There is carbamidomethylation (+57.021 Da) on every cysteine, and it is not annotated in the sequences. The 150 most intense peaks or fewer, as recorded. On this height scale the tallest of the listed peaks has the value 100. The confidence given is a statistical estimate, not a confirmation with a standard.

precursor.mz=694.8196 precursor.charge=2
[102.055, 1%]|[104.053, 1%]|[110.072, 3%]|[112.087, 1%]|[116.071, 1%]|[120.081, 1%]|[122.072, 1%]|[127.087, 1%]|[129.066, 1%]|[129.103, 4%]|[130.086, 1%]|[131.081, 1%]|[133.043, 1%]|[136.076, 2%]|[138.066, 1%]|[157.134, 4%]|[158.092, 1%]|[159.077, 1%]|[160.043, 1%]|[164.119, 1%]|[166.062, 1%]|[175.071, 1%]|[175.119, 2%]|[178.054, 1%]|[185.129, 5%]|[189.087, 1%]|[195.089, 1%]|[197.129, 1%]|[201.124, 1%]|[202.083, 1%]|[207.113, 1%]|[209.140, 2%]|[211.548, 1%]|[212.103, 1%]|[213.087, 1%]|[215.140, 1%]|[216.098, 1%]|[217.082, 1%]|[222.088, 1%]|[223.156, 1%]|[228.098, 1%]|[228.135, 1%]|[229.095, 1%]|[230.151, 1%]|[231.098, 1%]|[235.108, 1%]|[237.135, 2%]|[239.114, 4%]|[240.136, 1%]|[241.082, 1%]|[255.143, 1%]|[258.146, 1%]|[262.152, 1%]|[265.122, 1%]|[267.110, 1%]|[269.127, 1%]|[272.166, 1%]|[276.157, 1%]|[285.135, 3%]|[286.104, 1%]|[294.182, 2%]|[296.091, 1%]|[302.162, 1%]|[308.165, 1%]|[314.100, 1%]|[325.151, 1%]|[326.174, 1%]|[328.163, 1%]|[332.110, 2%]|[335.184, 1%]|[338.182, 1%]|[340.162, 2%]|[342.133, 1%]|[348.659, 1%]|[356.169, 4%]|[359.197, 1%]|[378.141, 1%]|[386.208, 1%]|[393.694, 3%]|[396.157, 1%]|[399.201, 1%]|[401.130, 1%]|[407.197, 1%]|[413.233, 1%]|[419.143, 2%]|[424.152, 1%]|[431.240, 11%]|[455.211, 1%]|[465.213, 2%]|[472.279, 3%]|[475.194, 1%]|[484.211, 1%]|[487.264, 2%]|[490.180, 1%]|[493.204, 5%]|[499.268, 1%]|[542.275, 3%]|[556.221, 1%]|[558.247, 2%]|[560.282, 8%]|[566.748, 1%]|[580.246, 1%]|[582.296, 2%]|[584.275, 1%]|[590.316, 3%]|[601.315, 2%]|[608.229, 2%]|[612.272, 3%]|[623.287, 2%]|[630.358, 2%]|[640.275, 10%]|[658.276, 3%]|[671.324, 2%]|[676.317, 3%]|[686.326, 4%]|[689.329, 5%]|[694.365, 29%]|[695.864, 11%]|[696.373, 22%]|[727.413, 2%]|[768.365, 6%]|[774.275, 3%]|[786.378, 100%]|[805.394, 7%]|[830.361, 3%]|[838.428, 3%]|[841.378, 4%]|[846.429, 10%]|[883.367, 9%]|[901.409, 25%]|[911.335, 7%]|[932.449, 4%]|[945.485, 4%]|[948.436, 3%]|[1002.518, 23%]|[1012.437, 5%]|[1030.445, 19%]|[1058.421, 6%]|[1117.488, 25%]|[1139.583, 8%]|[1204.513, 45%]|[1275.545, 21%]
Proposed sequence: IASSEDPEEHFK - 99%
Mods: none
Precursor mass error: -0.7 ppm
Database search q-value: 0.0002
Source protein: Clathrin heavy chain (PPAR00522_LOCUS12783, A0A7S0V4E8)
Residues: 725-736
Order not fixed by the main ion series: F11-K12
Fragment assignments: y6 at 786.378; y10 at 1204.513; y7 at 901.409; y9 at 1117.488; y11 at 1275.545; y8 at 1030.445; y3 at 431.240; int PEEHF at 640.275; y4 at 560.282; y6-H2O at 768.365; int PEEH at 493.204; b2 at 185.129; y8-H2O at 1012.437; y5 at 689.329; a2 at 157.134; y1-H2O at 129.103; int EH-CO at 239.114; Imm-H at 110.072; y6²⁺ at 393.694; int HF at 285.135; y4-H2O at 542.275; int SSED at 419.143; y2 at 294.182; y5-H2O at 671.324; int SED at 332.110; y1-NH3 at 130.086; y3-H2O at 413.233; b4 at 359.197; int EH at 267.110; int SS at 175.071; int AS at 159.077; int SE at 217.082; Imm-E at 102.055; Imm-F at 120.081; int SED-H2O at 314.100; int DP at 213.087; int SE-CO at 189.087; int AS-CO at 131.081

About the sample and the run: The sample analysed here came from Polytomella sp. SAG 198.80. Sample details: strain: SAG 198.80; material: cells; medium: HAP medium with acetate (1 gC/L); time: exponential growth phase. The sample was digested using trypsin. Data acquired on Q Exactive HF.